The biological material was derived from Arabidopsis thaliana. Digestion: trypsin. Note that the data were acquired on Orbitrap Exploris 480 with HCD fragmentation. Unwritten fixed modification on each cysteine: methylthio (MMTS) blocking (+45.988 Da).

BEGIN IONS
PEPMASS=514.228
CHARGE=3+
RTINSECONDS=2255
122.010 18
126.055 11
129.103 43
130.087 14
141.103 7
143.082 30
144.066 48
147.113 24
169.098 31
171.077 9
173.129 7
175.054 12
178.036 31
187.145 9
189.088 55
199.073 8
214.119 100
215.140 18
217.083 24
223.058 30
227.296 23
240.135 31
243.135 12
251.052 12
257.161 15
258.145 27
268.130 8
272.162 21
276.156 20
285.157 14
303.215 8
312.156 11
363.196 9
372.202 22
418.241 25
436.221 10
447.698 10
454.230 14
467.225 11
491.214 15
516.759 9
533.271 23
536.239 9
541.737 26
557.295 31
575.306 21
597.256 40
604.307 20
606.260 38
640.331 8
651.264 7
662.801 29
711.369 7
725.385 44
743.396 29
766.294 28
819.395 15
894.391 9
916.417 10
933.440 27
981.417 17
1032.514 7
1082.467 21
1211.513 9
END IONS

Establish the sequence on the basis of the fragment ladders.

A precursor at m/z 514.228 with charge 3+ means a neutral mass of 1539.662 Da.

For the y series, read from the C-terminus and start from water plus a proton (19.018):
y1 147.113: +128.095 = K
y2 276.156: +129.043 = E
y4 536.239: +260.083 = possibly E + M (order not shown)
y5 651.264: +115.025 = D
y6 766.294: +115.030 = D
y7 894.391: +128.097 = K
y8 981.417: +87.026 = S
y9 1082.467: +101.050 = T
y10 1211.513: +129.046 = E
Last y -> MH+ (whole peptide): 329.16 = an open gap

Putting the steps together: [gap 329.16]ETSKDD[gap 260.083]EK. This is not a full sequence.

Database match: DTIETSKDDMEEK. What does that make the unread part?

329.16: DTI, 329.159 by calculation
260.083: ME, 260.083 by calculation
Total: 1539.661 Da calculated, 1539.662 Da from the precursor.

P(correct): 0.99
Fragment assignments: {"129.103": "y1-H2O", "130.087": "y1-NH3", "147.113": "y1", "189.088": "a2", "199.073": "b2-H2O", "217.083": "b2", "258.145": "y2-H2O", "276.156": "y2", "312.156": "b3-H2O", "447.698": "y7^2+", "491.214": "y8^2+", "536.239": "y4", "541.737": "y9^2+", "597.256": "y10-H2O^2+", "606.260": "y10^2+", "651.264": "y5", "662.801": "y11^2+", "766.294": "y6", "894.391": "y7", "981.417": "y8", "1082.467": "y9", "1211.513": "y10"}